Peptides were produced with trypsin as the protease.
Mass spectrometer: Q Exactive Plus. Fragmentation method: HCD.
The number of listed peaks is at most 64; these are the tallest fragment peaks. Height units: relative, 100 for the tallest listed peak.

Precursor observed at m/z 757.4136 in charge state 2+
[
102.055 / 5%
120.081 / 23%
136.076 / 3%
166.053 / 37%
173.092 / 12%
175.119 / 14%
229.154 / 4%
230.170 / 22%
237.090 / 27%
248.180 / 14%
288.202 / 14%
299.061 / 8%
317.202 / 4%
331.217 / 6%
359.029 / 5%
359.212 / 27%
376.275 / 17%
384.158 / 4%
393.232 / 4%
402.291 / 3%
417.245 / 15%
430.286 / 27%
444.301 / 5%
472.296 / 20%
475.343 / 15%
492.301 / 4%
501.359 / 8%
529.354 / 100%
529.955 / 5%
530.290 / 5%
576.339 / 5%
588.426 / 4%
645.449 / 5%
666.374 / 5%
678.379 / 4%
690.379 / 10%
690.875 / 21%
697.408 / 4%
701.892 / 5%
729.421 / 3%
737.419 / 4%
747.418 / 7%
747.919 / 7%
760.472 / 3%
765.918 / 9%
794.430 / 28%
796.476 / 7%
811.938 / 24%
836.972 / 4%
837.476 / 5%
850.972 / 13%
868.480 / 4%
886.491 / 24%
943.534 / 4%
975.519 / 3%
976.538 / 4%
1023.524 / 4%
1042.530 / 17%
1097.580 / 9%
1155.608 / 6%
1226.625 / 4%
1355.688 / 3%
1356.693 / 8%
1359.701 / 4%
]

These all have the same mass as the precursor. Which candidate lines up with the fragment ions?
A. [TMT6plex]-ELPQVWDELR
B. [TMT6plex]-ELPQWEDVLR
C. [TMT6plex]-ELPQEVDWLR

Choose A, [TMT6plex]-ELPQVWDELR. Matched b and y ion counts: 11 for A, 8 for B and 8 for C.

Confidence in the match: high
Fragment assignments:
175.119  y1 +R
288.202  y2 +L
417.245  y3 +E
1042.530  y8
1155.608  y9 +L
359.212  b1 +[TMT6plex]-E
472.296  b2 +L
697.408  b4 +PQ
796.476  b5 +V
1097.580  b7 +WD
1226.625  b8 +E
331.217  a1
444.301  a2
102.055  E immonium
230.170  intact tag